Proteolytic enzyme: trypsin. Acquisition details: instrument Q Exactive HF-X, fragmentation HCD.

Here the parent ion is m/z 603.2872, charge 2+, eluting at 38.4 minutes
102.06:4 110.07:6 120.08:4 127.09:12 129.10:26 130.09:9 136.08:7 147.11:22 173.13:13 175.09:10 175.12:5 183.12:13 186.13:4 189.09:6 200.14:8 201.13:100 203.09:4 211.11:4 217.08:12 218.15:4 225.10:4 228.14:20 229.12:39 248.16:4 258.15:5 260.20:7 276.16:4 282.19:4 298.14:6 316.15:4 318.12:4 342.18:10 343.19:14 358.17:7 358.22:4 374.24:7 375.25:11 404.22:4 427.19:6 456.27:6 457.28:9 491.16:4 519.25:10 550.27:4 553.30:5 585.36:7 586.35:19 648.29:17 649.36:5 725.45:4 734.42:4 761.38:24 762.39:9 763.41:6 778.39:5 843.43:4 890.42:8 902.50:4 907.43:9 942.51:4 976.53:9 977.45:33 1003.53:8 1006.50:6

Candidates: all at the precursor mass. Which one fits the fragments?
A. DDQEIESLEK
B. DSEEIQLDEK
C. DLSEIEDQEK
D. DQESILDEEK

C, peptide DLSEIEDQEK.

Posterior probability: 0.99
Identified fragments: 102.06 [imm. E]; 129.10 [y1-H2O]; 130.09 [y1-NH3]; 147.11 [y1]; 189.09 [internal-SE-CO]; 201.13 [a2]; 211.11 [b2-H2O]; 217.08 [internal-SE]; 229.12 [b2]; 258.15 [y2-H2O]; 276.16 [y2]; 298.14 [b3-H2O]; 316.15 [b3]; 358.17 [internal-IED]; 404.22 [y3]; 427.19 [b4-H2O]; 519.25 [y4]; 648.29 [y5]; 761.38 [y6]; 890.42 [y7]; 977.45 [y8]